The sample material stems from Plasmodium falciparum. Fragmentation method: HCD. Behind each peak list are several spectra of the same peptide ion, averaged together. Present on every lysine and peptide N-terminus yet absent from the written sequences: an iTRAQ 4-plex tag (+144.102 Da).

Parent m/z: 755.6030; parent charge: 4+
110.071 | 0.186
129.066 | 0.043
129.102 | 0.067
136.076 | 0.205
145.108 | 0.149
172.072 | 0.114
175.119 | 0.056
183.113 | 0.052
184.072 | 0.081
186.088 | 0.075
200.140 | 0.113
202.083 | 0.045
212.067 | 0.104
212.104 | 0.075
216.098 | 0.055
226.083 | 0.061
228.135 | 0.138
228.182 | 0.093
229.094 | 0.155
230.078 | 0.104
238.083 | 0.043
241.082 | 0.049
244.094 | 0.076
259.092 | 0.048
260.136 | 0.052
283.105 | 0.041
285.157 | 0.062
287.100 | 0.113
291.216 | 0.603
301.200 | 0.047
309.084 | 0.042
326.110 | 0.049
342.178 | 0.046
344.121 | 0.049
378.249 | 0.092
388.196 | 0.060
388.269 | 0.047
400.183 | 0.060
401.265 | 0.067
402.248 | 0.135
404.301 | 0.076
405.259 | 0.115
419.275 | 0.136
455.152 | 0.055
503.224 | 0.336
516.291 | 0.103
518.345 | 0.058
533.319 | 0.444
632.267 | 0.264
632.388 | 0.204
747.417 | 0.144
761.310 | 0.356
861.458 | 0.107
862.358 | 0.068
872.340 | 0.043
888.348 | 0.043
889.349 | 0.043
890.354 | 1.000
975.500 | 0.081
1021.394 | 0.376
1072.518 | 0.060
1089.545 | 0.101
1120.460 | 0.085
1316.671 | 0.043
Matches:
1. DQDEEEMVGQNGNINLNNNDVNQK [confident]
Molecular formula: C115[13C]6H195N37[15N]2O49S | Calculated monoisotopic mass: 3018.3829 Da | Matched intensity: 76% | Bonds covered: 17 of 23 | Residues the ladder does not order: G9-I14, N15-L16
Ion assignments: 145.108: cleaved tag; 172.072: int(NG); 186.088: int(GQ); 200.140: int(NI-CO); 202.083: int(ND-CO); 216.098: int(QD-CO); 228.135: int(NI); 229.094: int(NN); 230.078: int(ND); 241.082: int(EE-H2O); 244.094: int(QD); 259.092: int(EE); 260.136: b1; 285.157: int(VGQ); 291.216: y1; 342.178: int(NIN); 344.121: int(NND); 388.196: b2; 401.265: y2-H2O; 402.248: y2-NH3; 419.275: y2; 503.224: b3; 516.291: y3-NH3; 533.319: y3; 632.267: b4; 632.388: y4; 747.417: y5; 761.310: b5; 861.458: y6; 862.358: a6; 872.340: b6-H2O; 890.354: b6; 975.500: y7; 1021.394: b7; 1072.518: y8-NH3; 1089.545: y8; 1120.460: b8; 1316.671: y10